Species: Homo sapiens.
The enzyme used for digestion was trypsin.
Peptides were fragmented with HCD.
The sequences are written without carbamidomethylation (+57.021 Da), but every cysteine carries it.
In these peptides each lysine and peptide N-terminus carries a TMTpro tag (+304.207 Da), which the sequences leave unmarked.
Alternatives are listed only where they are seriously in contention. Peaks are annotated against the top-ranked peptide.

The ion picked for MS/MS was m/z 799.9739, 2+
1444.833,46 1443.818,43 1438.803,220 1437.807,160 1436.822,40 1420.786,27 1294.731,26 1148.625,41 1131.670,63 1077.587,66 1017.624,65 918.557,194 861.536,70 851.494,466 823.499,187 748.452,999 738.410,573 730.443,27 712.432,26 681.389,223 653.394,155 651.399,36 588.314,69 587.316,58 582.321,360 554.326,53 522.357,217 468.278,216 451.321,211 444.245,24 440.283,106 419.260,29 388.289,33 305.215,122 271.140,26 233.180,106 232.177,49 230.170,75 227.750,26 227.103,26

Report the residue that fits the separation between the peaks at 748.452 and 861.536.
A gap of 113.084 fits leucine or isoleucine (L/I), residue mass 113.084.

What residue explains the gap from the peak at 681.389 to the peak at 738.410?
The observed gap, 57.021, agrees with the residue mass of glycine (G), 57.021.

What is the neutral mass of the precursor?
Result 1597.933 Da; calc: (m/z − 1.00728) × 2.

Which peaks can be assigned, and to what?
y_1 = 451.321, y_2 = 522.357, y_3 = 651.399, y_4 = 748.452, y_5 = 861.536, y_6 = 918.557, y_7 = 1017.624, y_8 = 1131.670, b_1 = 468.278, b_2 = 582.321, b_3 = 681.389, b_4 = 738.410, b_5 = 851.494, b_7 = 1077.587, b_8 = 1148.625, y_4-H2O = 730.443, a_1 = 440.283, a_2 = 554.326, a_3 = 653.394, a_5 = 823.499, internal-PE = 227.103, internal-NVG = 271.140, whole tag = 305.215

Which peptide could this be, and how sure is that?
YNVGLPEAK
Certainty: near certain